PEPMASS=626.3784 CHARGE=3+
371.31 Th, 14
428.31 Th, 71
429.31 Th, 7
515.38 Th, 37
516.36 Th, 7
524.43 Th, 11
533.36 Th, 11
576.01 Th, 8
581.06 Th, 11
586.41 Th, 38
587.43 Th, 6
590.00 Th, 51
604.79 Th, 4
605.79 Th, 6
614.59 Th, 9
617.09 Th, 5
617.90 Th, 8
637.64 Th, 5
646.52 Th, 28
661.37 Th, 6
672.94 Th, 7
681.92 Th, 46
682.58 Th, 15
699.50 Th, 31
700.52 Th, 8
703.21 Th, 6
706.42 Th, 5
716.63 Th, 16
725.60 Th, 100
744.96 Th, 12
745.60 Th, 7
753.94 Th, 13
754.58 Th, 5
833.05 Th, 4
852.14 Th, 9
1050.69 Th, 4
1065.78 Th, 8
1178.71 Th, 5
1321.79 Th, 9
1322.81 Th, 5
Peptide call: VILKPAVEGTGIIASGPVR
How sure: 0.90
Monoisotopic mass: 1876.1146 Da
Error: -0.6 ppm
Share of listed intensity explained: 84%
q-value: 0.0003
Measured neutral mass: 1876.113 Da
Ion assignments: 371.31 is y3; 428.31 is y4; 515.38 is y5; 586.41 is y6; 699.50 is y7; 833.05 is y17²⁺; 1065.78 is b11; 1178.71 is b12; 590.00 is b12²⁺; 646.52 is b13²⁺; 681.92 is b14²⁺; 725.60 is b15²⁺; 753.94 is b16²⁺; 852.14 is b18²⁺; 524.43 is b11-H2O²⁺; 581.06 is b12-H2O²⁺; 637.64 is b13-H2O²⁺; 672.94 is b14-H2O²⁺; 716.63 is b15-H2O²⁺; 744.96 is b16-H2O²⁺; 533.36 is b11²⁺ or b5-H2O; 429.31 is y4 iso1; 516.36 is y5 iso1; 587.43 is y6 iso1; 700.52 is y7 iso1

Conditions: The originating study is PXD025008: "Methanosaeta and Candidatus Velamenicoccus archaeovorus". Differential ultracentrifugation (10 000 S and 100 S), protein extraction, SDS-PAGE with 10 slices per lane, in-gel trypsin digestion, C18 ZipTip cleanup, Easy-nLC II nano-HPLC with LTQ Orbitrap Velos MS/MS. Recorded for this sample: run type: fraction series; organism: Methanosaeta and Candidatus Velamenicoccus archaeovorus (enrichment culture); material: cells; medium: methanogenic medium with limonene as carbon source; fraction: gel slice 10. The protease used was trypsin. Acquired on LTQ Orbitrap Velos with CID. Fragments were measured at unit resolution, so match them within 0.5 m/z.